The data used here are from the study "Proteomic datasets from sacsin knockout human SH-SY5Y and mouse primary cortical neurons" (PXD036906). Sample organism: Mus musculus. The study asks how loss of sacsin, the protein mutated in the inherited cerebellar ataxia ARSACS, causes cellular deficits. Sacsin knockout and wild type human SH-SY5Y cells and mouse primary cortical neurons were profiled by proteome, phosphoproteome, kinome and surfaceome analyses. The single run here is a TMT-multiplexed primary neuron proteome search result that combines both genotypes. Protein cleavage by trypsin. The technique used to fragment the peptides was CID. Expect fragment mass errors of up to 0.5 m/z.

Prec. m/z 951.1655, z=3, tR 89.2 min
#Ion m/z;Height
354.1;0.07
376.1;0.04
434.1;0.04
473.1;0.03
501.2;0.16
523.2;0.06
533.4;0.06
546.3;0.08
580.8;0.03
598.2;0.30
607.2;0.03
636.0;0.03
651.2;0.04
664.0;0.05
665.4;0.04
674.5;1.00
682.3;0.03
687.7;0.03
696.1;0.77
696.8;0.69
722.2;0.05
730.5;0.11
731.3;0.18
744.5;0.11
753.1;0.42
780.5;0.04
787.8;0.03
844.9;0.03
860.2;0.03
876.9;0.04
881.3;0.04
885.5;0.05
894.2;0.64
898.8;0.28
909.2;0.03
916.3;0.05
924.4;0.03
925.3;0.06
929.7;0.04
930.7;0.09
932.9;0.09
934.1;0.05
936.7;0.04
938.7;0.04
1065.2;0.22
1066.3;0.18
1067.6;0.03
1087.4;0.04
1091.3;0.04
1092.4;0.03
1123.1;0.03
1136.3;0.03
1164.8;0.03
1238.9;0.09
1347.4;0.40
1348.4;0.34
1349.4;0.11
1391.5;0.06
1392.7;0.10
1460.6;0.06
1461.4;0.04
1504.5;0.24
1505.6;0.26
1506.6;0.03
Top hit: [TMT6plex]-QTAGNYNLSNVLPNAPDMAQFK[TMT6plex], probability 90%
Mods: a TMT 6/10/11-plex tag on the N-terminus and a TMT 6/10/11-plex tag on K22 | Chemical formula: C120[13C]8H201N31[15N]2O38S | Matched intensity: 59% | Backbone bonds with an ion: 9 of 21 | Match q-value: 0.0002 | From protein: ADP-ribosylation factor GTPase-activating protein 3 (Arfgap3, Q9D8S3) | Position in protein: 475-496 | Organism: Mus musculus | Precursor neutral mass: 2850.475 Da | Order taken from the database: Q1-L8, S9-N10, P13-N14, P16-A19
Assigned peaks:
| m/z | ion |
|---|---|
| 674.5 | y10^2+ |
| 696.1 | b11^2+ |
| 894.2 | b15^2+ |
| 753.1 | b12^2+ |
| 1347.4 | y10 |
| 1348.4 | y10 isotope |
| 1505.6 | b12 isotope |
| 1504.5 | b12 |
| 1065.2 | y7 or b18^2+ |
| 731.3 | y11^2+ |
| 546.3 | b8^2+ |
| 523.2 | y2 |
| 1391.5 | b11 |
| 1460.6 | y11 |
| 651.2 | y3 |
| 780.5 | y12^2+ |
| 376.1 | y1 |
| 1461.4 | y11 isotope |
| 1091.3 | b8 |
| 1136.3 | y8 |
| 1092.4 | b8 isotope |
| 1164.8 | b20^2+ |